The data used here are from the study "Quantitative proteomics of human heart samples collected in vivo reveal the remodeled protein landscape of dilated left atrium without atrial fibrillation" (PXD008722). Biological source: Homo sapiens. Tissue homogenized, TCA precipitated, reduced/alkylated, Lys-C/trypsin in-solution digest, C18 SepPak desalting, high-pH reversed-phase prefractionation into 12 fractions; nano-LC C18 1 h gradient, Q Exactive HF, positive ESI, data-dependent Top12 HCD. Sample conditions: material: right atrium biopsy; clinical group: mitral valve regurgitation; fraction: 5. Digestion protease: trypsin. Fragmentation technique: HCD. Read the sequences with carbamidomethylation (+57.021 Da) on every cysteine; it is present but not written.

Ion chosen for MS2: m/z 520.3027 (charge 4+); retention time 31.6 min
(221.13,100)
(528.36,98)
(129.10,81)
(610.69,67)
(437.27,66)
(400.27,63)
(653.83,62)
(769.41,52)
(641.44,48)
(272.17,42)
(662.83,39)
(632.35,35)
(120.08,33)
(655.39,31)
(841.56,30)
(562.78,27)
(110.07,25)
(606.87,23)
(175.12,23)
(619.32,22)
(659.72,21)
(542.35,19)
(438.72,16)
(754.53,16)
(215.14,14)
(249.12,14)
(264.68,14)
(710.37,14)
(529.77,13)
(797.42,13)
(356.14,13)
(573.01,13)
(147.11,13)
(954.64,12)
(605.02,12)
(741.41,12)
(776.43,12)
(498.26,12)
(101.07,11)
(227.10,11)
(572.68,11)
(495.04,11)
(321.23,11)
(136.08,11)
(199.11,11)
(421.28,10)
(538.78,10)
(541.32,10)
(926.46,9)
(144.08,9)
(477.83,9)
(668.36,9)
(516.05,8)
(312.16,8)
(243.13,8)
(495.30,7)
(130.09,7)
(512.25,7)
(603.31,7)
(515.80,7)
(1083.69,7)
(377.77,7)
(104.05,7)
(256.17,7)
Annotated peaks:
175.12,y1 +R
272.17,y2 +P
400.27,y3 +K
528.36,y4 +K
264.68,y4^2
641.44,y5 +L
321.23,y5^2
754.53,y6 +L
377.77,y6^2
841.56,y7 +S
421.28,y7^2
954.64,y8 +L
477.83,y8^2
1083.69,y9 +E
542.35,y9^2
606.87,y10^2 +E
655.39,y11^2 +P
437.27,y11^3
572.68,y14^3 +IRH
610.69,y15^3 +N
659.72,y16^3 +F
495.04,y16^4
249.12,b2 +TF
632.35,b5 +NIR
769.41,b6 +H
498.26,b8^2 +PE
562.78,b9^2 +E
619.32,b10^2 +L
662.83,b11^2 +S
256.17,y4-17^2
653.83,b11-18^2
710.37,b12-18^2
221.13,a2
741.41,a6
515.80,parent-18^4
516.05,parent-17^4
199.11,internal-PE-28
215.14,internal-EL-28
227.10,internal-PE
243.13,internal-EL
356.14,internal-PEE
110.07,imm. H
120.08,imm. F
495.30,y16^4 iso1
573.01,y14^3 iso1
Interpretation: TFNIRHPEELSLLKKPR, secure
PTMs: none | Formula: C94H156N28O25 | Precursor error: +1.0 ppm | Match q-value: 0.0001 | Source protein: Fermitin family homolog 2 (FERMT2, Q96AC1) | Neutral mass: 2077.182 Da